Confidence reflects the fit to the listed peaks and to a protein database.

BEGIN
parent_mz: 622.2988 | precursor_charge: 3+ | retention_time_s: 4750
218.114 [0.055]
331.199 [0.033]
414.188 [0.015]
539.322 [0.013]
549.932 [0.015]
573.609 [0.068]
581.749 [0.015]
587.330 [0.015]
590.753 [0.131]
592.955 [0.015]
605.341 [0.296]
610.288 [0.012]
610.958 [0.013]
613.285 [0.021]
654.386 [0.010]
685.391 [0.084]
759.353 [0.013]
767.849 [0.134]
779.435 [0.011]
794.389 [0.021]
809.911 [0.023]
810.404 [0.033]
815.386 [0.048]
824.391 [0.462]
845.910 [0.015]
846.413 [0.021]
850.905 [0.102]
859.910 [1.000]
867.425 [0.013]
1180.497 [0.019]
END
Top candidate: MDSFDEDLARPSGLLAQ
Confidence: 90%
Next best: none close
Modified residues: none | Formula: C79H125N21O29S | Error: +3.9 ppm | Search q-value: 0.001 | Species: Mus musculus | Peptide ends: one end was not made by the enzyme
Fragment assignments: b16^2 at 859.91, b15^2 at 824.39, b14^2 at 767.85, b10^2 at 590.75, b16-18^2 at 850.91, y7 at 685.39, y2 at 218.11, b15-18^2 at 815.39, y3 at 331.20, y15^2 at 809.91, b10 at 1180.50, b10-18^2 at 581.75, y16^2 at 867.43, int PSGLLA at 539.32

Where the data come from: This one is from Mus musculus. Sample details: strain: mouse embryonic stem cells; material: nuclear extract; treatment: DSSO cross-linking; extract: anti-ARID1A immunoprecipitation, high-pH reversed-phase fractionated. The enzyme used for digestion was trypsin. Fragmentation by CID; spectra measured on Orbitrap Fusion Lumos.